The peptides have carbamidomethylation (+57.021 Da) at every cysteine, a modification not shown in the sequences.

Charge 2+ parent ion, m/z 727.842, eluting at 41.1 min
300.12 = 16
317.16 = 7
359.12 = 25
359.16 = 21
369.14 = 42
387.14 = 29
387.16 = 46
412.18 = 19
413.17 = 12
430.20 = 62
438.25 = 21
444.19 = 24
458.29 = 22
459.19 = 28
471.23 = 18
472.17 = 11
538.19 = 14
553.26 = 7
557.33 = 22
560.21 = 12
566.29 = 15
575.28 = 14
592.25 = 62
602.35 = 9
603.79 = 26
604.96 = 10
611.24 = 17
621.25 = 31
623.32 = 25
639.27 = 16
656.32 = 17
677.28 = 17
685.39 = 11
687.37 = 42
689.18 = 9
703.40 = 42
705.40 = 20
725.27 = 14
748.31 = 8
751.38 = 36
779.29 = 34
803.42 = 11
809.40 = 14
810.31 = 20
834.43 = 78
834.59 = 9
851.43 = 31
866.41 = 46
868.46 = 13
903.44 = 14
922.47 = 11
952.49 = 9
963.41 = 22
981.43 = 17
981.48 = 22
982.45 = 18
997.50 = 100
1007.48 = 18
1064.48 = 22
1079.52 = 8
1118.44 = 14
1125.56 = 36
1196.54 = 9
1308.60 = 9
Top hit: DVDGAYMTKVDLQ
Match confidence: very high
Mods: none
Share of listed intensity explained: 30%
Bonds covered: 8 of 12
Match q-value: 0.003
Specificity: one end was not made by the enzyme
Residues whose order the peaks leave open: D1-D3, V10-L12
Assignments: y5 602.35 | y6 703.40 | y7 834.43 | y8 997.50 | y10 1125.56 | b4 387.14 | b6 621.25 | b9 981.43 | b12 1308.60 | y6-18 685.39 | b4-18 369.14 | b9-18 963.41 | a4 359.16

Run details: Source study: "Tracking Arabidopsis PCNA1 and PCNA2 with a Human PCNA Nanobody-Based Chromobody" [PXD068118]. The biological material was derived from Arabidopsis thaliana. The proteins were cleaved with trypsin. The spectra were recorded on timsTOF Pro 2.